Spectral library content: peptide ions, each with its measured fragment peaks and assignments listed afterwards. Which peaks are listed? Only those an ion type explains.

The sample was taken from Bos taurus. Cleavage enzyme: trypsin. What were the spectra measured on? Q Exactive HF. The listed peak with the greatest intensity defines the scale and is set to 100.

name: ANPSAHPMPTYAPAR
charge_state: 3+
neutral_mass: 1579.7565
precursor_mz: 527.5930
mz_array: [110.071, 136.076, 158.092, 169.060, 171.112, 175.119, 186.087, 199.106, 256.129, 343.208, 388.210, 393.190, 570.780, 577.308, 621.280, 698.346, 757.406, 775.409, 906.450, 1003.501]
intensity_array: [49, 21, 15, 50, 10, 37, 40, 8, 10, 20, 31, 37, 17, 24, 20, 67, 8, 46, 12, 100]
ann: ["imm. H", "imm. Y", "a2", "b2-NH3", "internal PT-CO", "y1", "b2", "internal PT", "internal PSA", "y3", "y7²⁺", "internal PSAH", "y10²⁺", "y5", "internal PSAHPM", "y13²⁺", "y7-H2O", "y7", "y8", "y9"]
Assignment confidence: confident

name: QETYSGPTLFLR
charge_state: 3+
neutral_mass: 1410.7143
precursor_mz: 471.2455
mz_array: [101.071, 102.055, 120.081, 136.075, 171.113, 175.118, 197.128, 199.108, 215.139, 233.165, 237.123, 240.099, 241.082, 258.108, 261.159, 265.116, 288.202, 341.146, 342.130, 373.731, 435.270, 436.754, 504.213, 548.354, 648.261, 649.401, 728.447, 746.461, 785.461, 872.492]
intensity_array: [18, 9, 39, 61, 12, 38, 10, 8, 7, 9, 35, 10, 11, 10, 7, 9, 12, 8, 9, 16, 100, 7, 10, 51, 20, 44, 14, 8, 13, 21]
ann: ["a1", "imm. E", "imm. F", "imm. Y", "internal PT-CO", "y1", "internal TL-H2O", "internal PT", "internal TL", "internal LF-CO", "internal TY-CO", "b2-H2O", "b2-NH3", "b2", "internal LF", "internal TY", "y2", "b3-H2O", "b3-NH3", "y6²⁺", "y3", "y8-H2O²⁺", "b4-H2O", "y4", "b6-H2O", "y5", "y6-H2O", "y6", "y7-H2O", "y8-H2O"]
Assignment confidence: confident

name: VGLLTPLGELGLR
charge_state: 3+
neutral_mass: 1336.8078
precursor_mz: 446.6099
mz_array: [102.055, 175.119, 345.224, 458.308, 466.302, 563.362, 581.366, 587.346, 644.373, 757.450, 854.506]
intensity_array: [9, 33, 49, 52, 21, 11, 12, 11, 100, 14, 12]
ann: ["imm. E", "y1", "y3", "y4", "b5-H2O", "b6-H2O", "b6", "y5", "y6", "y7", "y8"]
Assignment confidence: confident

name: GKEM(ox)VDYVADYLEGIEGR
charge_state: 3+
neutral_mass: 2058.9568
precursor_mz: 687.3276
mz_array: [143.118, 158.092, 171.113, 175.119, 186.124, 187.072, 215.139, 232.141, 235.144, 243.133, 251.103, 263.139, 279.097, 350.133, 361.183, 378.166, 420.182, 474.266, 531.290, 561.269, 642.323, 643.311, 660.332, 676.297, 773.414, 839.356, 936.474, 938.438, 1009.470, 1051.506, 1060.494, 1122.529, 1124.493, 1287.553]
intensity_array: [8, 4, 7, 11, 7, 5, 12, 32, 5, 7, 13, 5, 9, 7, 18, 4, 6, 12, 96, 8, 12, 5, 100, 11, 42, 28, 14, 14, 6, 21, 6, 15, 38, 9]
ann: ["internal VA-CO", "y1-NH3", "internal VA", "y1", "b2", "internal AD", "internal LE-CO", "y2", "internal YV-CO", "internal LE", "internal DY-CO", "internal YV", "internal DY", "internal ADY", "y3", "internal VDY", "b7²⁺", "y4", "y5", "b5", "y6-H2O", "y6-NH3", "y6", "b6", "y7", "b7", "y8", "b8", "b9", "y9", "b10-CH4SO", "y10", "b10", "b11"]
Assignment confidence: confident